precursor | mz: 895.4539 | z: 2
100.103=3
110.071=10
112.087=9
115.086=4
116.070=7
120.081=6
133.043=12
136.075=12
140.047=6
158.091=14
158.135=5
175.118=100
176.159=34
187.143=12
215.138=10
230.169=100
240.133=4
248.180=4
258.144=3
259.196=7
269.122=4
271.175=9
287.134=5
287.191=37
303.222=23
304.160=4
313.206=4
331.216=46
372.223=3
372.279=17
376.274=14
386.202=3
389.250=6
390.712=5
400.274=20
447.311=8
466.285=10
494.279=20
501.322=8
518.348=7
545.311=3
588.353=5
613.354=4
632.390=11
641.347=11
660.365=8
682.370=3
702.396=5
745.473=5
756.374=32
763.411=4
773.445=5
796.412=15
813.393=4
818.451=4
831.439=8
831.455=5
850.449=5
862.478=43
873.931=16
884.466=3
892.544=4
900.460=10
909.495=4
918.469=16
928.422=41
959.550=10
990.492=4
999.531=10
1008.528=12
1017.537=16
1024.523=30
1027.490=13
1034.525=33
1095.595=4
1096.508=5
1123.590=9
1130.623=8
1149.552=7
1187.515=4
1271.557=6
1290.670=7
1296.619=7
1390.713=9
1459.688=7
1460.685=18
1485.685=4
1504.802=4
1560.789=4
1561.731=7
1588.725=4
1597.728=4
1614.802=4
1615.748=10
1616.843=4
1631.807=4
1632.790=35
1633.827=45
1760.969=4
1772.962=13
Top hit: (tmt)-TYFDGDVC(cam)TLTIR - 99%
Modified residues: a TMT 6/10/11-plex tag on the N-terminus and carbamidomethylation on C8
Formula: C76[13C]4H125N18[15N]O25S
Calculated monoisotopic mass: 1788.8919 Da
Precursor error: +0.7 ppm
Explained intensity: 46%
Bonds covered: 10 of 12
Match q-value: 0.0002
Source protein: Ig-like domain-containing protein (NEMVEDRAFT_v1g61775, A7RGL4)
Organism: Nematostella vectensis
Marked peaks:
ion	m/z
R-NH3 immonium	112.09
F immonium	120.08
C(cam) immonium	133.04
Y immonium	136.08
y1-NH3	158.09
y1	175.12
whole tag	230.17
y2-NH3	271.18
a1	303.22
b1	331.22
y3-NH3	372.22
y3	389.25
a2	466.29
b2	494.28
a3	613.35
b3	641.35
b4	756.37
y6	763.41
b5	813.39
y7	862.48
b6	928.42
b7	1027.49
y9	1034.53
y10	1149.55
b8	1187.52
y11	1296.62
y12	1459.69

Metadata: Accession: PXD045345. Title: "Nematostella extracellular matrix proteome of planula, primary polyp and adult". Source species: Nematostella vectensis. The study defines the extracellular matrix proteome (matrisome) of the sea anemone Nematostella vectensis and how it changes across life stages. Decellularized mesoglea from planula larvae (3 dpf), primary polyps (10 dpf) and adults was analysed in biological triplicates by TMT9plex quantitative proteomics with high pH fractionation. Experimental condition: material: decellularized mesoglea (extracellular matrix). Protein digestion was performed with trypsin. Mass spectrometer: Q Exactive.